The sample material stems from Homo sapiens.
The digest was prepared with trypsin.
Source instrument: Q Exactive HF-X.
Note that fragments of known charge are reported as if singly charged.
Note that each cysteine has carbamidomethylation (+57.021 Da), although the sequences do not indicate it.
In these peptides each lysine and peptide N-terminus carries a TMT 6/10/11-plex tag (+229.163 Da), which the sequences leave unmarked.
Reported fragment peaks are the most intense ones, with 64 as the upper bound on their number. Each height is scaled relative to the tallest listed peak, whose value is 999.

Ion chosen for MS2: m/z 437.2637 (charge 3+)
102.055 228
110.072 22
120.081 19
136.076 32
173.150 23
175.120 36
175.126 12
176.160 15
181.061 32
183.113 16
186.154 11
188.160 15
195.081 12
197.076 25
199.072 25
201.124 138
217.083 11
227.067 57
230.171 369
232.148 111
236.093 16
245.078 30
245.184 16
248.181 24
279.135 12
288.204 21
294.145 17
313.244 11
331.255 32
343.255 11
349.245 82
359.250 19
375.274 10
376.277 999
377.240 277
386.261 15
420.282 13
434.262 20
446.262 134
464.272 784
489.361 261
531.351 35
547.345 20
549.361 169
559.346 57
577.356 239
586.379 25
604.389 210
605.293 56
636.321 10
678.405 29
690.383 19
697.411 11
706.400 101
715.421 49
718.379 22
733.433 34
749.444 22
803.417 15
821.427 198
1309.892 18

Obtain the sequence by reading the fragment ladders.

Charge 3+ and m/z 437.2637 put the neutral mass of the precursor at 1308.769 Da.

From the C-terminus, the y series, with water plus one proton (19.018) as its origin:
y1 376.277: +357.259 = K(+229.16)
y2 489.361: +113.084 = L/I
y3 604.389: +115.028 = D
y4 733.433: +129.044 = E
What is left from the last y ion to MH+: 576.34 = an unassigned stretch

b series, reading in from the N-terminus, initial value a proton (1.007):
b1 377.240: +376.233 = F with the terminal +229.16
b2 464.272: +87.032 = S
b3 577.356: +113.084 = L/I
b4 706.400: +129.044 = E
b5 821.427: +115.027 = D
MH+ minus water minus the last b ion: 470.34 = perhaps K(+229.16) + L/I (order unknown)

Matched peptide: FSIEDLK. Calculated mass: 1308.769 Da. The masses do not tell L from I, so that choice is not read from the ladders.

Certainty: very strong
Peak identities: 376.277 (y1), 464.272 (b2), 230.171 (intact tag), 377.240 (b1), 489.361 (y2), 577.356 (b3), 102.055 (immonium E), 604.389 (y3), 821.427 (b5), 549.361 (a3), 201.124 (int. SI), 446.262 (b2-H2O), 706.400 (b4), 349.245 (a1), 559.346 (b3-H2O), 227.067 (int. ED-H2O), 715.421 (y4-H2O), 733.433 (y4), 245.078 (int. ED), 678.405 (a4), 586.379 (y3-H2O), 120.081 (immonium F), 359.250 (y1-NH3), 183.113 (int. SI-H2O), 245.184 (y2++), 803.417 (b5-H2O), 217.083 (int. ED-CO)